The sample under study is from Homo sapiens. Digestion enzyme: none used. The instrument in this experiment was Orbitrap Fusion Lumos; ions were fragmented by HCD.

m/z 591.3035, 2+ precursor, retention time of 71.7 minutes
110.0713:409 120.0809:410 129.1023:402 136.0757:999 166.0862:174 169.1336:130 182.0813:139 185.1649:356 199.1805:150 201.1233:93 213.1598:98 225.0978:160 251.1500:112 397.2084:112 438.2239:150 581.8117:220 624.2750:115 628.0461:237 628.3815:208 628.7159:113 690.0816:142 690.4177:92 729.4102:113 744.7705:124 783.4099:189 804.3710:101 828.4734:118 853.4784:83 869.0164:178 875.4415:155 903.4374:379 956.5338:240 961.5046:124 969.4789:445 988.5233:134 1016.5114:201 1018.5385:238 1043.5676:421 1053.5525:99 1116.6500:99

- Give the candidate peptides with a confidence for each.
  {"YGYYRTVIF": "98%"}

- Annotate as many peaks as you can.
  - F immonium, 120.0809
- Y immonium, 136.0757
- y1, 166.0862
- b6, 804.3710
- a7, 875.4415
- b7, 903.4374
- y7, 961.5046
- a8, 988.5233
- b8, 1016.5114
- y8, 1018.5385
Probably co-isolated: HSQVFLFFR/2 at m/z 590.82, with b2 225.0978, y5 729.4102, y6 828.4734, y7 956.5338, y8 1043.5676